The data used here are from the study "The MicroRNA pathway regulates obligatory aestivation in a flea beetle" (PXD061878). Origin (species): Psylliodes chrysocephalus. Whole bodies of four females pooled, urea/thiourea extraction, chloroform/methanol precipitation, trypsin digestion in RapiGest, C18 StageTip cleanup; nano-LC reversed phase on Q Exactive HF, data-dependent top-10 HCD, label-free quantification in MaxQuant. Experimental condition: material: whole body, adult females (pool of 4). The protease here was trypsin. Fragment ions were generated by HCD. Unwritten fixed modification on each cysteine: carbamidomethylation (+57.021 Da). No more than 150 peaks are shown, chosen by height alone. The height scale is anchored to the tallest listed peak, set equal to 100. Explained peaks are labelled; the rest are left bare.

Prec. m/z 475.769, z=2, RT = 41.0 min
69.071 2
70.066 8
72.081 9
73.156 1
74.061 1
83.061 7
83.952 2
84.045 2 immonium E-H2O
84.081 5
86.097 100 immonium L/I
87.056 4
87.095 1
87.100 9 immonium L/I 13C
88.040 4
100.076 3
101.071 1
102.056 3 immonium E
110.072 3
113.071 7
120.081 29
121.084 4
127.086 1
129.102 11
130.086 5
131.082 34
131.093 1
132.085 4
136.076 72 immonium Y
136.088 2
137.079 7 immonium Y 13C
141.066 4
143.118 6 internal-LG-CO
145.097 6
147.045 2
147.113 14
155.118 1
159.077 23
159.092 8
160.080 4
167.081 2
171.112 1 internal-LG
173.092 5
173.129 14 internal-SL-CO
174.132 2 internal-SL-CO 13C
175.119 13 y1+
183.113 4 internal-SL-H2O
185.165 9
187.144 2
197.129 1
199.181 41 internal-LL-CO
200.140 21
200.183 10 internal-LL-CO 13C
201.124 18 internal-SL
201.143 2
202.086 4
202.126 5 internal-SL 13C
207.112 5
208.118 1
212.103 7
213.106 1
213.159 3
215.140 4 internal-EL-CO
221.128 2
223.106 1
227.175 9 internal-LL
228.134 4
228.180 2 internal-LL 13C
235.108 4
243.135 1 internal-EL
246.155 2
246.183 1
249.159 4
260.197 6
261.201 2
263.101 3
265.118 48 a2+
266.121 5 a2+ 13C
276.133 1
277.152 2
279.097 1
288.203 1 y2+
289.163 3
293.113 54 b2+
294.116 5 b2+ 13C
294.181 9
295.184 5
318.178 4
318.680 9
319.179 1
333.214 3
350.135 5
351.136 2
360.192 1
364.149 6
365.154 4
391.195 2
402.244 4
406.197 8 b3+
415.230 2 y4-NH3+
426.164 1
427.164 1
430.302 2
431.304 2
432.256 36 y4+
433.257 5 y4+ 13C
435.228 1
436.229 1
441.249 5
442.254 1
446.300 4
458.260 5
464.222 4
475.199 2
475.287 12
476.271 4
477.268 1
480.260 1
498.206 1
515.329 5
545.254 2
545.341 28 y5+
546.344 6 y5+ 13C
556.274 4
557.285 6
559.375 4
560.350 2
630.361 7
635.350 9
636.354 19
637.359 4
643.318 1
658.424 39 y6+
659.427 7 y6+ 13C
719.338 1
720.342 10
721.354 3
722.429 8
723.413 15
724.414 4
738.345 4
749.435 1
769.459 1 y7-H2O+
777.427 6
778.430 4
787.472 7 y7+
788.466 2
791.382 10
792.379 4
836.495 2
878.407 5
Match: YELLGSLR
Reliability: 0.98
Modifications: none
Calculated mass: 949.5233 Da
Bonds covered: 6 of 7
Source protein: Vitellogenin domain-containing protein (PSYICH_LOCUS4632, A0A9P0G871)
Protein's organism: Psylliodes chrysocephalus